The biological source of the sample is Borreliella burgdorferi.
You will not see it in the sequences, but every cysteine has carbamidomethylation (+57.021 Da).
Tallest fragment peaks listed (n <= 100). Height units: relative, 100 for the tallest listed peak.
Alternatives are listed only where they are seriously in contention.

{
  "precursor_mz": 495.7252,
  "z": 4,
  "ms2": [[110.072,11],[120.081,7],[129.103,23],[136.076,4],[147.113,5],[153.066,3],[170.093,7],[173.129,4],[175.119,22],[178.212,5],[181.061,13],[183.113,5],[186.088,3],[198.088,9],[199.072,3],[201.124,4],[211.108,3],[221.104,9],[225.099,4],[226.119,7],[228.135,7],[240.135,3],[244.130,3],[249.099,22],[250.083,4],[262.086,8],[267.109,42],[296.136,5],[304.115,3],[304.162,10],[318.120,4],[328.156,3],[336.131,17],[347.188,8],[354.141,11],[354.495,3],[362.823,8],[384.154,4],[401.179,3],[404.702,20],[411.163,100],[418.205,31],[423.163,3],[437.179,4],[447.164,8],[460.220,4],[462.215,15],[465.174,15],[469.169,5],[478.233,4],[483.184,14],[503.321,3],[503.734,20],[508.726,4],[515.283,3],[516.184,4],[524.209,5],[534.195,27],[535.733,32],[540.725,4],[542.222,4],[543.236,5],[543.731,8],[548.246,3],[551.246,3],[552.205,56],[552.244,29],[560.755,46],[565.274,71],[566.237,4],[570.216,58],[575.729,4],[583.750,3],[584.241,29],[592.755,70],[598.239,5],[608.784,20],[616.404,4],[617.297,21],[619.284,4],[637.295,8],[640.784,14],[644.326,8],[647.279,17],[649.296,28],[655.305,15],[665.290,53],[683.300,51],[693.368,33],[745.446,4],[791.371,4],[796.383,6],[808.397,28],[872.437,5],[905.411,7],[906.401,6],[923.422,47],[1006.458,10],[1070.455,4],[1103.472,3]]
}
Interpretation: EHSESLLNM(ox)DDKFNER, probability 99%
Modified residues: oxidation on M9
Error: +1.3 ppm
Share of listed intensity explained: 70%
Cleavages seen: 14 of 15
Observed mass: 1978.872 Da
Stretches of unproven order: E1-H2
Peak assignments: y1 at 175.119, y2 at 304.162, y3 at 418.205, y4 at 565.274, y5 at 693.368, y5 2+ at 347.188, y6 at 808.397, y6 2+ at 404.702, y7 at 923.422, y7 2+ at 462.215, y8 at 1070.455, y8 2+ at 535.733, y9 2+ at 592.755, y10 2+ at 649.296, b2 at 267.109, b3 at 354.141, b4 at 483.184, b5 at 570.216, b6 at 683.300, b7 at 796.383, y3-NH3 at 401.179, y4-NH3 at 548.246, y6-NH3 at 791.371, y7-H2O at 905.411, y7-NH3 at 906.401, y8-CH4SO at 1006.458, y8-CH4SO 2+ at 503.734, y9-CH4SO 2+ at 560.755, y9-H2O 2+ at 583.750, y9-NH3 2+ at 584.241, y10-CH4SO 2+ at 617.297, y10-NH3 2+ at 640.784, b2-H2O at 249.099, b3-H2O at 336.131, b4-H2O at 465.174, b5-H2O at 552.205, b6-H2O at 665.290, a5 at 542.222, a6 at 655.305, internal SL-CO at 173.129, internal SL-H2O at 183.113, internal SL at 201.124, internal HS at 225.099, internal LN at 228.135, internal DK at 244.130, internal NM(ox) at 262.086, internal SES at 304.115, imm. H at 110.072, imm. F at 120.081